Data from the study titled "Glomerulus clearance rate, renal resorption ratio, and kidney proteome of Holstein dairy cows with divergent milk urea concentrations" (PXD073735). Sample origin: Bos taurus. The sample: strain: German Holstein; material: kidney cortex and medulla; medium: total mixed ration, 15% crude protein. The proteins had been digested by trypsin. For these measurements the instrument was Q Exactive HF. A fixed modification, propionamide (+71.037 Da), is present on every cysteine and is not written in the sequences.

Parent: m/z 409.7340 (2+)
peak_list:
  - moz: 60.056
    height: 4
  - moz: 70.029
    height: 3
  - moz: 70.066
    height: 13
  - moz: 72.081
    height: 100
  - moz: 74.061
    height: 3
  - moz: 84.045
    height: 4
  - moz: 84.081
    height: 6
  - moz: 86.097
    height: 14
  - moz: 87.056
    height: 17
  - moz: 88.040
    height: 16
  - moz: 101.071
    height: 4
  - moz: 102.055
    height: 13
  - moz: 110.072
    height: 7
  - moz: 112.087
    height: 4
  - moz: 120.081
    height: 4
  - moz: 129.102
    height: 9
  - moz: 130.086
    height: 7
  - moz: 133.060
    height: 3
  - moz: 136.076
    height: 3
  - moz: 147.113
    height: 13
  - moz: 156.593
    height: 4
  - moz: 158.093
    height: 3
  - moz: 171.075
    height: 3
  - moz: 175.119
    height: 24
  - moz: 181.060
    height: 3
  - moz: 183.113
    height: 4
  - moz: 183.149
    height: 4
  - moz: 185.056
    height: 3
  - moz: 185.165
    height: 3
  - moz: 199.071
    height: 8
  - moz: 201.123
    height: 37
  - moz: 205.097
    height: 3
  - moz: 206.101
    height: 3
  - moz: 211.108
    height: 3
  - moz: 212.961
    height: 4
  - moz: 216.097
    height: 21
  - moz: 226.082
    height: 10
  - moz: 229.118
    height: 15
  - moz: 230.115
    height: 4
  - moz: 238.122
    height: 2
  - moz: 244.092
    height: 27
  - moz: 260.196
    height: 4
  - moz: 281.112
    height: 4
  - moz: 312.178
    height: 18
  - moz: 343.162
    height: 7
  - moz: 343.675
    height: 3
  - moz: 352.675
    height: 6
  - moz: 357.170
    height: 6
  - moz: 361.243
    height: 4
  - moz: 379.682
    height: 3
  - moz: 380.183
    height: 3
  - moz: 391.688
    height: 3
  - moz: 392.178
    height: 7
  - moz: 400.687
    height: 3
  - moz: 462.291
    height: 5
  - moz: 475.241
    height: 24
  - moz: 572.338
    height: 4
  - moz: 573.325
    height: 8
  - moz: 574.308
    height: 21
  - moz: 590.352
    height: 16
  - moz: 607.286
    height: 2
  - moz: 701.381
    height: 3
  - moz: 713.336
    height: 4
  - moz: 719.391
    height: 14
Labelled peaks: 147.113 y1 +K, 260.196 y2 +L, 361.243 y3 +T, 462.291 y4 +T, 590.352 y5 +Q, 719.391 y6 +E, 229.118 b2 +VE, 129.102 y1-18, 130.086 y1-17, 572.338 y5-18, 573.325 y5-17, 701.381 y6-18, 211.108 b2-18, 201.123 a2, 230.115 int(QT), 72.081 V immonium, 74.061 T immonium, 84.045 E-18 immonium, 84.081 K-17 immonium, 86.097 L/I immonium, 101.071 Q immonium, 102.055 E immonium
Best match: VEQTTLK (99%)
Modifications: none | Molecular formula: C35H63N9O13 | Calculated mass: 817.4545 Da | Precursor error: -1.3 ppm | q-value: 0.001 | Protein match: TBC1 domain family member 13 (TBC1D13, A0AAA9SJI3) | Organism: Bos taurus | Residues the ladder does not order: none